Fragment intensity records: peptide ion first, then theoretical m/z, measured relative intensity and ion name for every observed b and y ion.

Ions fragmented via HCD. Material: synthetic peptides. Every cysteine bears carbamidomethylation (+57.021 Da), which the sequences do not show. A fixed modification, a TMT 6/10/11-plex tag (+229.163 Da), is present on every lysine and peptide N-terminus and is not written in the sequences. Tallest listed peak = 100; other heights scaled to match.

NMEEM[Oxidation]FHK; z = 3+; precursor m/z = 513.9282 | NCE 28
257.1710 <91> "y2^2+"
330.7052 <37> "y3^2+"
344.2131 <6> "b1"
376.2757 <92> "y1"
404.2229 <29> "y4^2+"
468.7442 <18> "y5^2+"
475.2536 <14> "b2"
513.3347 <100> "y2"
533.2654 <2> "y6^2+"
582.7544 <19> "b7^2+"
598.7857 <2> "y7^2+"
604.2962 <38> "b3"
733.3388 <42> "b4"
880.3742 <27> "b5"
1027.4426 <15> "b6"

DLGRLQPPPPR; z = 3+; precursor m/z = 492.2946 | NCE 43
175.1190 <18> "y1"
233.6423 <4> "y4^2+"
272.1717 <5> "y2"
282.1686 <4> "y5^2+"
336.2055 <14> "b4^2+"
345.1971 <15> "b1"
346.1979 <2> "y6^2+"
369.2245 <12> "y3"
392.7476 <9> "b5^2+"
456.7769 <100> "b6^2+"
458.2812 <8> "b2"
466.2773 <21> "y4"
505.3032 <8> "b7^2+"
509.3012 <2> "y9^2+"
515.3027 <7> "b3"
553.8296 <7> "b8^2+"
563.3300 <29> "y5"
565.8433 <19> "y10^2+"
602.3560 <2> "b9^2+"
650.8824 <1> "b10^2+"
691.3886 <3> "y6"
784.4879 <1> "b5"
804.4727 <4> "y7"

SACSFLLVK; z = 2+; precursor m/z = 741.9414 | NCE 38
317.2022 <28> "b1"
376.2757 <100> "y1"
388.2393 <25> "b2"
475.3441 <46> "y2"
548.2700 <22> "b3"
588.4282 <34> "y3"
635.3020 <24> "b4"
701.5123 <19> "y4"
782.3704 <43> "b5"
848.5807 <12> "y5"
895.4545 <52> "b6"
935.6127 <9> "y6"
1008.5386 <36> "b7"
1095.6433 <7> "y7"
1107.6069 <20> "b8"
1166.6805 <6> "y8"

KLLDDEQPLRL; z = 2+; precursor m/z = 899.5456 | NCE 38
288.2030 <5> "y2"
498.3398 <25> "y4"
522.3287 <25> "b5^2+"
586.8500 <18> "b6^2+"
587.4281 <42> "b1"
626.3984 <38> "y5"
650.8793 <54> "b7^2+"
699.4056 <10> "b8^2+"
700.5121 <15> "b2"
755.4410 <100> "y6"
755.9477 <10> "b9^2+"
833.9982 <20> "b10^2+"
870.4680 <71> "y7"
928.6232 <57> "b4"
985.4949 <9> "y8"
1043.6501 <64> "b5"
1098.5790 <10> "y9"
1172.6927 <20> "b6"
1211.6631 <16> "y10"
1300.7513 <21> "b7"
1510.8881 <5> "b9"

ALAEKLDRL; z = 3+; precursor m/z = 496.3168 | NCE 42
132.1019 <7> "y1"
288.2030 <90> "y2"
301.2073 <45> "b1"
403.2299 <9> "y3"
414.2914 <39> "b2"
437.2896 <10> "y5^2+"
485.3285 <43> "b3"
486.3181 <89> "b5^2+"
516.3140 <8> "y4"
537.3295 <26> "y7^2+"
542.8602 <20> "b6^2+"
593.8715 <16> "y8^2+"
600.3737 <100> "b7^2+"
614.3711 <33> "b4"
873.5719 <3> "y5"
1073.6516 <6> "y7"

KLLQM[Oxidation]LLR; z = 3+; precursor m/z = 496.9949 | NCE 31
175.1190 <100> "y1"
294.2177 <38> "b1^2+"
350.7597 <38> "b2^2+"
407.3018 <62> "b3^2+"
471.3311 <69> "b4^2+"
544.8488 <69> "b5^2+"
601.3907 <85> "b6^2+"
657.9328 <38> "b7^2+"
676.3810 <15> "y5"

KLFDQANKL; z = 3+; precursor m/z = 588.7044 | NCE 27
294.2177 <3> "b1^2+"
350.7597 <6> "b2^2+"
424.2939 <11> "b3^2+"
481.8074 <100> "b4^2+"
489.3598 <4> "y2"
545.8367 <11> "b5^2+"
581.3552 <18> "b6^2+"
603.4027 <11> "y3"
638.3767 <6> "b7^2+"
674.4398 <7> "y4"
802.4984 <36> "y5"
917.5254 <4> "y6"
1064.5938 <3> "y7"

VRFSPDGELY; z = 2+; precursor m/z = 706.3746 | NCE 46
182.0812 <44> "y1"
295.1652 <9> "y2"
329.2386 <48> "b1"
408.7501 <5> "b5^2+"
466.2636 <100> "b6^2+"
485.3397 <24> "b2"
494.7743 <26> "b7^2+"
559.2956 <12> "b8^2+"
632.4081 <9> "b3"
719.4402 <10> "b4"
816.4929 <6> "b5"
931.5199 <83> "b6"
988.5413 <26> "b7"
1117.5840 <11> "b8"

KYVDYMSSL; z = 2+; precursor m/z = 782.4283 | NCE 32
132.1019 <3> "y1"
219.1339 <9> "y2"
306.1660 <4> "y3"
482.7970 <100> "b4^2+"
564.3287 <55> "b5^2+"
587.4281 <5> "b1"
629.8489 <55> "b6^2+"
673.3649 <49> "b7^2+"
716.8810 <25> "b8^2+"
750.4915 <3> "b2"
849.5599 <3> "b3"
964.5868 <12> "b4"
1127.6501 <6> "b5"
1258.6906 <6> "b6"
1345.7227 <1> "b7"

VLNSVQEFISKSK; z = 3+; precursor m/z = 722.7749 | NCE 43
329.2386 <100> "b1"
376.2757 <50> "y1"
410.7865 <4> "y3^2+"
442.3227 <44> "b2"
454.3025 <7> "y4^2+"
463.3078 <41> "y2"
510.8445 <4> "y5^2+"
556.3656 <57> "b3"
584.3787 <8> "y6^2+"
643.3976 <72> "b4"
648.9000 <3> "y7^2+"
742.4661 <37> "b5"
805.9796 <2> "y10^2+"
820.5657 <9> "y3"
852.5084 <2> "b11^2+"
863.0010 <2> "y11^2+"
870.5247 <25> "b6"
907.5977 <30> "y4"
999.5672 <30> "b7"
1020.6818 <13> "y5"
1146.6356 <13> "b8"
1167.7501 <9> "y6"
1259.7197 <3> "b9"
1296.7927 <7> "y7"
1424.8513 <4> "y8"

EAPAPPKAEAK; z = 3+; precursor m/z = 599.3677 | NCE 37
359.2128 <28> "b1"
376.2757 <8> "y1"
430.2499 <30> "b2"
447.3128 <9> "y2"
502.8289 <2> "y5^2+"
527.3027 <5> "b3"
551.3552 <6> "y6^2+"
575.3552 <9> "b7^2+"
576.3555 <4> "y3"
598.3398 <28> "b4"
599.8817 <100> "y7^2+"
610.8738 <3> "b8^2+"
635.4002 <4> "y8^2+"
647.3926 <8> "y4"
675.3951 <9> "b9^2+"
683.9266 <34> "y9^2+"
710.9136 <4> "b10^2+"
719.4451 <21> "y10^2+"
1004.6505 <3> "y5"
1101.7032 <7> "y6"
1198.7560 <7> "y7"

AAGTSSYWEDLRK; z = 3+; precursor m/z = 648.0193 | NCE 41
266.6920 <3> "y2^2+"
301.2073 <27> "b1"
323.2341 <100> "y3^2+"
372.2444 <14> "b2"
376.2757 <53> "y1"
380.7476 <9> "y4^2+"
429.2659 <9> "b3"
530.3136 <13> "b4"
538.3085 <3> "y6^2+"
617.3456 <19> "b5"
619.8402 <3> "y7^2+"
645.4609 <21> "y3"
704.3776 <29> "b6"
706.8722 <3> "y9^2+"
783.8911 <3> "b12^2+"
785.9068 <3> "y11^2+"
821.4254 <15> "y12^2+"
867.4410 <22> "b7"
889.5305 <2> "y5"
1053.5203 <4> "b8"
1075.6097 <8> "y6"
1182.5629 <6> "b9"
1297.5898 <12> "b10"
1325.7051 <6> "y8"
1412.7372 <3> "y9"

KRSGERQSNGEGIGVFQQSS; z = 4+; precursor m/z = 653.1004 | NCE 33
106.0499 <5> "y1"
193.0819 <11> "y2"
321.1405 <5> "y3"
449.1991 <1> "y4"
508.8163 <2> "b5^2+"
563.3129 <6> "b11^3+"
582.3200 <6> "b12^3+"
620.0147 <10> "b13^3+"
639.0219 <66> "b14^3+"
672.0447 <100> "b15^3+"
721.0674 <45> "b16^3+"
763.7537 <34> "b17^3+"
806.4398 <7> "b18^3+"
929.5184 <1> "b13^2+"
958.0291 <10> "b14^2+"
1007.5634 <6> "b15^2+"
1081.0975 <3> "b16^2+"
1145.1268 <1> "b17^2+"

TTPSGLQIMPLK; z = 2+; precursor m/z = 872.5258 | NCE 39
331.2179 <34> "b1"
376.2757 <68> "y1"
432.2656 <43> "b2"
489.3598 <5> "y2"
586.4125 <100> "y3"
616.3503 <5> "b4"
673.3718 <18> "b5"
717.4531 <34> "y4"
786.4559 <22> "b6"
830.5371 <15> "y5"
914.5145 <48> "b7"
958.5957 <6> "y6"
1027.5985 <20> "b8"
1128.7012 <5> "y8"
1158.6390 <21> "b9"
1312.7860 <18> "y10"